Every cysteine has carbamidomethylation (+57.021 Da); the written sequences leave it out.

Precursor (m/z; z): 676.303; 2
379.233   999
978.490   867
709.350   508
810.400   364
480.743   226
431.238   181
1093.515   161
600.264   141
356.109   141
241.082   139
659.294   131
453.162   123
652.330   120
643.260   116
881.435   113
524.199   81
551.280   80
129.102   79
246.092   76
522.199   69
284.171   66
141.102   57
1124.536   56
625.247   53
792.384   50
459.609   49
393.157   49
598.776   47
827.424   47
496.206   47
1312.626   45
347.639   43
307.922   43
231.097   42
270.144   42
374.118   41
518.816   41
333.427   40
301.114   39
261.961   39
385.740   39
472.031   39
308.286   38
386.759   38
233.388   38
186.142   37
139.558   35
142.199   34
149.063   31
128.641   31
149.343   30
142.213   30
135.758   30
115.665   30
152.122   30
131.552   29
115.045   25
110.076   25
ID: EEDPATGTGDPPR(+10.01)
Probability correct: 0.99
Matched intensity: 68%
Bond coverage: 8 of 12
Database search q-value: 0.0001
Neutral mass: 1350.591 Da
Assignments:
379.233 y3
978.490 y10
709.350 y7
810.400 y8
480.743 y10-H2O^2
1093.515 y11
356.109 b3-H2O
241.082 b2-H2O
453.162 b4-H2O
652.330 y6
643.260 b6
881.435 y9
524.199 b5-H2O
551.280 y5
625.247 b6-H2O
792.384 y8-H2O
231.097 a2
270.144 int. PAT
374.118 b3

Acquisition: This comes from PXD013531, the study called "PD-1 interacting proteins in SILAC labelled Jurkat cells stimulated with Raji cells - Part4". Source species: Homo sapiens. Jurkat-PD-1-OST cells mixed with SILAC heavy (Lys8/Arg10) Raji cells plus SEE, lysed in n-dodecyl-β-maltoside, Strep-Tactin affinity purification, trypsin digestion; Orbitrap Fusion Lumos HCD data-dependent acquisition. Conditions of this sample: strain: Jurkat T cells with heavy-labelled Raji B cells; material: PD-1-OST affinity-purified complexes from cell lysate; extract: Strep-Tactin affinity purification. The protease here was trypsin. Data were collected on Orbitrap Fusion Lumos. Processing: isotope clusters collapsed and converted to charge 1; other peaks left as measured.